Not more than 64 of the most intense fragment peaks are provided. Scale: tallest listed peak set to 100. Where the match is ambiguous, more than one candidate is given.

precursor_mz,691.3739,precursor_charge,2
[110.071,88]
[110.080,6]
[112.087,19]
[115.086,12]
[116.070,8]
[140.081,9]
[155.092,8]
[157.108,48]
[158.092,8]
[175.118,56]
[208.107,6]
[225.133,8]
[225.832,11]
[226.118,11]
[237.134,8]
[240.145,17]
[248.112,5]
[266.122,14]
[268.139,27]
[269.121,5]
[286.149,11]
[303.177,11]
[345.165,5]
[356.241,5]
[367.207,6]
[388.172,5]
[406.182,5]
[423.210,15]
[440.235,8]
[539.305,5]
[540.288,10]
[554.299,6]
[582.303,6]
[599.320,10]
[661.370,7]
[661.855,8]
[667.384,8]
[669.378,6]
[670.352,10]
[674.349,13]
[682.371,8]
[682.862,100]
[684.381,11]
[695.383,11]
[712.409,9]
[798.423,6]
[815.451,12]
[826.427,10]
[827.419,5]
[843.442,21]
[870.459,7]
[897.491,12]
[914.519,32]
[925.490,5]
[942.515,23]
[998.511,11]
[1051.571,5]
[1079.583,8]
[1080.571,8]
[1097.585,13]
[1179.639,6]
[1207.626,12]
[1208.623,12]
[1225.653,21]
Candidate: RQVQSLMVHQR
Match probability: 99%
Modifications: none
Molecular formula: C57H100N22O16S
Intensity explained: 77%
Cleavages seen: 10 of 10
Identified fragments: imm(H) at 110.071, imm(R-NH3) at 112.087, y1-H2O at 157.108, y1-NH3 at 158.092, y1 at 175.118, int VH at 237.134, int HQ at 266.122, b2-NH3 at 268.139, y2-NH3 at 286.149, y2 at 303.177, a3 at 356.241, b3-NH3 at 367.207, y3-NH3 at 423.210, y3 at 440.235, y4 at 539.305, b9++ at 540.288, b5-NH3 at 582.303, b5 at 599.320, y5 at 670.352, p-H2O++ at 682.371, p-NH3++ at 682.862, b6-NH3 at 695.383, b6 at 712.409, a7 at 815.451, b7-NH3 at 826.427, b7 at 843.442, y7 at 870.459, a8 at 914.519, b8-NH3 at 925.490, b8 at 942.515, y8 at 998.511, b9 at 1079.583, y9-NH3 at 1080.571, y9 at 1097.585, a10 at 1179.639, b10 at 1207.626, y10-NH3 at 1208.623, y10 at 1225.653

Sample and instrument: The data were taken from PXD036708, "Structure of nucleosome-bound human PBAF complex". The sample material stems from Homo sapiens. Sample details: strain: Expi293F; material: purified recombinant PBAF complex bound to acetylated nucleosome; treatment: DSS cross-linking with ADP-BeF3. Protein cleavage by trypsin. MS instrument: Q Exactive | fragmentation: HCD.